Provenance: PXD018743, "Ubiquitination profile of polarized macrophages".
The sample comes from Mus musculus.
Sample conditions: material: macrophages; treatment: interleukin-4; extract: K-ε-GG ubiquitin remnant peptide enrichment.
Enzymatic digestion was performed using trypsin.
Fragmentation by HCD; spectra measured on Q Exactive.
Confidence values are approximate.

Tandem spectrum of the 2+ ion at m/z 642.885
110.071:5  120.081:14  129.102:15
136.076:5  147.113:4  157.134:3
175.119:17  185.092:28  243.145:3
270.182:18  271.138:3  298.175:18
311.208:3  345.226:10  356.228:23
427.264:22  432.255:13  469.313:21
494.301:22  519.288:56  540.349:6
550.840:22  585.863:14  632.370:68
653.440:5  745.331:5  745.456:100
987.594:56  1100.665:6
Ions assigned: 175.119 (y(1)) | 185.092 (b(2)) | 270.182 (a(3)) | 298.175 (b(3)) | 345.226 (y(3)) | 356.228 (int. LK(+114.04)) | 427.264 (b(7)(2+)) | 432.255 (y(4)) | 469.313 (int. LK(+114.04)L) | 494.301 (y(8)(2+)) | 519.288 (y(5)) | 540.349 (int. ALK(+114.04)L) | 550.840 (y(9)(2+)) | 632.370 (y(6)) | 745.456 (y(7)) | 987.594 (y(8)) | 1100.665 (y(9))
Call: (+42.01)-AALK(+114.04)LLSSGLR - 99%
Modified residues: acetylation on the N-terminus and a diglycine remnant of ubiquitin on K4
Cleavages seen: 8 of 10
Protein: Succinyl-CoA:3-ketoacid coenzyme A transferase 1, mitochondrial (Oxct1, Q9D0K2)
Location: 2-12
Residues whose order the peaks leave open: A1-A2, G9-L10